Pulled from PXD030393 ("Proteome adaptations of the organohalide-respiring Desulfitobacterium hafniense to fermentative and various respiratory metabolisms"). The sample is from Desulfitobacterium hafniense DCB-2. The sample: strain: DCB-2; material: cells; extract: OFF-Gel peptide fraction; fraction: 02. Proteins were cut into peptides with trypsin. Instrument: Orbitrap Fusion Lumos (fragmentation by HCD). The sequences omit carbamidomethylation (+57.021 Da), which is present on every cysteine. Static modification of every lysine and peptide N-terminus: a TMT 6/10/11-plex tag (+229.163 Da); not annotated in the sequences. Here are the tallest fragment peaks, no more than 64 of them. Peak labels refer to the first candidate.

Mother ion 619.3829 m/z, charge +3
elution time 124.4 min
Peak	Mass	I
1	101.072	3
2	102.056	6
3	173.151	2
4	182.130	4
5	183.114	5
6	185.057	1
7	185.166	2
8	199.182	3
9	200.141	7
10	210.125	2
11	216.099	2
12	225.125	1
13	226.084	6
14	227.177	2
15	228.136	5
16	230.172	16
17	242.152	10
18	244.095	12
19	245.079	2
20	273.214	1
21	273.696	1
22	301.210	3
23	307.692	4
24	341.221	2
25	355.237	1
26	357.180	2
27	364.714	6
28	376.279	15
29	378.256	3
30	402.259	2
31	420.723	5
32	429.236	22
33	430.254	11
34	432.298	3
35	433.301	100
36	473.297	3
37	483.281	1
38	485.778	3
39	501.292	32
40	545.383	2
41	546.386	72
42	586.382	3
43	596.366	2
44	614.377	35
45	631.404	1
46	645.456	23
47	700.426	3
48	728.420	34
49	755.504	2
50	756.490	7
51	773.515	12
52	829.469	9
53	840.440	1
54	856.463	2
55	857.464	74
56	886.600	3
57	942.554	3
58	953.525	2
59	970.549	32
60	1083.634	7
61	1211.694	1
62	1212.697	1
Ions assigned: 101.072 (imm. Q) | 102.056 (imm. E) | 199.182 (int. LI-CO) | 200.141 (int. LN-CO) | 216.099 (int. NE-CO) | 226.084 (int. NE-H2O) | 227.177 (int. LI) | 228.136 (int. LN) | 230.172 (whole tag) | 242.152 (int. IQ) | 244.095 (int. NE) | 273.214 (a1) | 273.696 (y3++) | 301.210 (b1) | 341.221 (int. IQV) | 355.237 (int. LIQ) | 357.180 (int. LNE) | 376.279 (y1) | 402.259 (a2) | 430.254 (b2) | 433.301 (y2) | 473.297 (a3) | 483.281 (b3-H2O) | 501.292 (b3) | 546.386 (y3) | 586.382 (a4) | 596.366 (b4-H2O) | 614.377 (b4) | 645.456 (y4) | 700.426 (a5) | 728.420 (b5) | 756.490 (y5-NH3) | 773.515 (y5) | 829.469 (a6) | 840.440 (b6-NH3) | 857.464 (b6) | 886.600 (y6) | 942.554 (a7) | 953.525 (b7-NH3) | 970.549 (b7) | 1083.634 (b8) | 1211.694 (b9) | 1212.697 (b9 isotope)
Leading candidate: AEALNELIQVLGK
Match confidence: very high
Chemical formula: C78[13C]8H148N18[15N]2O24
Theoretical neutral mass: 1855.1184 Da
Share of listed intensity explained: 89%
Bonds covered: 12 of 12
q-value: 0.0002
Protein: FAD linked oxidase domain protein (Dhaf_4518, B8FWM1)
Location: 4-16
Neutral mass: 1855.127 Da
Order taken from the database: none